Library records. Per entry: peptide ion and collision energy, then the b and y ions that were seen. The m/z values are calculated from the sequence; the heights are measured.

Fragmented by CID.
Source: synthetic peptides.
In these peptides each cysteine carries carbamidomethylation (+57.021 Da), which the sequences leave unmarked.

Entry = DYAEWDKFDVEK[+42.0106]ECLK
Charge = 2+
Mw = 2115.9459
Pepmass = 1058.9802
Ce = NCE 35
* [350.135, 5] <b(3)>
* [420.228, 12] <y(3)>
* [479.177, 9] <b(4)>
* [531.760, 2] <y(8)^2+>
* [549.270, 10] <y(4)>
* [605.295, 2] <y(9)^2+>
* [665.257, 10] <b(5)>
* [669.342, 10] <y(10)^2+>
* [719.376, 29] <y(5)>
* [726.856, 4] <y(11)^2+>
* [780.284, 8] <b(6)>
* [784.849, 2] <b(12)^2+>
* [819.895, 33] <y(12)^2+>
* [848.418, 27] <y(6)>
* [849.370, 15] <b(13)^2+>
* [884.417, 16] <y(13)^2+>
* [908.378, 3] <b(7)>
* [919.935, 28] <y(14)^2+>
* [929.385, 2] <b(14)^2+>
* [947.487, 40] <y(7)>
* [985.927, 2] <b(15)^2+>
* [1001.467, 100] <y(15)^2+>
* [1062.514, 5] <y(8)>
* [1170.474, 26] <b(9)>
* [1209.582, 53] <y(9)>
* [1269.542, 14] <b(10)>
* [1337.677, 37] <y(10)>
* [1398.585, 10] <b(11)>
* [1452.704, 29] <y(11)>
* [1568.690, 5] <b(12)>
* [1638.783, 9] <y(12)>
* [1697.733, 6] <b(13)>
* [1767.826, 2] <y(13)>
* [1857.764, 2] <b(14)>
* [1970.848, 2] <b(15)>
END

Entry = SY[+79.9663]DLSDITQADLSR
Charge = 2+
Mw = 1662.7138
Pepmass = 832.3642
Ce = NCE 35
* [262.151, 4] <y(2)>
* [331.069, 6] <b(2)>
* [375.235, 15] <y(3)>
* [446.096, 31] <b(3)>
* [490.262, 24] <y(4)>
* [559.180, 13] <b(4)>
* [561.299, 44] <y(5)>
* [609.820, 4] <y(11)^2+>
* [646.212, 9] <b(5)>
* [667.333, 2] <y(12)^2+>
* [689.358, 34] <y(6)>
* [761.239, 17] <b(6)>
* [788.848, 9] <y(13)^2+>
* [790.405, 100] <y(7)>
* [874.323, 29] <b(7)>
* [903.489, 23] <y(8)>
* [975.371, 14] <b(8)>
* [1018.516, 31] <y(9)>
* [1103.429, 16] <b(9)>
* [1105.548, 48] <y(10)>
* [1174.466, 16] <b(10)>
* [1218.632, 9] <y(11)>
* [1289.493, 11] <b(11)>
* [1333.659, 9] <y(12)>
* [1402.577, 10] <b(12)>
* [1489.609, 3] <b(13)>
END

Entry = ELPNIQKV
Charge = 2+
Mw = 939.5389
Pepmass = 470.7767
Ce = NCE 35
* [243.134, 9] <b(2)>
* [244.166, 2] <y(4)^2+>
* [246.181, 14] <y(2)>
* [349.713, 100] <y(6)^2+>
* [374.240, 20] <y(3)>
* [412.237, 5] <b(7)^2+>
* [454.230, 2] <b(4)>
* [487.324, 4] <y(4)>
* [567.314, 2] <b(5)>
* [601.367, 3] <y(5)>
* [695.372, 5] <b(6)>
* [698.420, 39] <y(6)>
* [823.467, 2] <b(7)>
END

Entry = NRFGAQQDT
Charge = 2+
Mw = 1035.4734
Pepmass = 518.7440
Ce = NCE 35
* [235.092, 10] <y(2)>
* [271.151, 33] <b(2)>
* [337.672, 2] <b(6)^2+>
* [363.151, 13] <y(3)>
* [401.701, 8] <b(7)^2+>
* [418.220, 10] <b(3)>
* [459.215, 100] <b(8)^2+>
* [461.723, 3] <y(8)^2+>
* [475.241, 10] <b(4)>
* [491.210, 13] <y(4)>
* [546.278, 21] <b(5)>
* [562.247, 4] <y(5)>
* [619.268, 5] <y(6)>
* [674.337, 30] <b(6)>
* [766.337, 34] <y(7)>
* [802.395, 30] <b(7)>
* [917.422, 5] <b(8)>
END

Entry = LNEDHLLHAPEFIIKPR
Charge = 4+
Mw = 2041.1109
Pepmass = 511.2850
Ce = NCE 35
* [228.134, 7] <b(2)>
* [257.179, 1] <y(4)^2+>
* [272.172, 4] <y(2)>
* [313.721, 1] <y(5)^2+>
* [357.177, 2] <b(3)>
* [387.255, 17] <y(6)^2+>
* [400.267, 7] <y(3)>
* [403.236, 13] <y(10)^3+>
* [440.931, 3] <y(11)^3+>
* [472.204, 2] <b(4)>
* [472.902, 4] <b(12)^3+>
* [478.626, 6] <y(12)^3+>
* [486.749, 12] <b(8)^2+>
* [500.303, 29] <y(8)^2+>
* [522.267, 4] <b(9)^2+>
* [524.312, 17] <y(13)^3+>
* [535.821, 15] <y(9)^2+>
* [562.654, 20] <y(14)^3+>
* [604.351, 16] <y(10)^2+>
* [605.669, 85] <y(15)^3+>
* [609.263, 3] <b(5)>
* [626.435, 5] <y(5)>
* [635.315, 11] <b(11)^2+>
* [643.683, 100] <y(16)^3+>
* [660.893, 7] <y(11)^2+>
* [708.849, 11] <b(12)^2+>
* [717.435, 3] <y(12)^2+>
* [722.347, 2] <b(6)>
* [765.391, 3] <b(13)^2+>
* [773.503, 2] <y(6)>
* [821.933, 1] <b(14)^2+>
* [835.431, 3] <b(7)>
* [999.599, 2] <y(8)>
END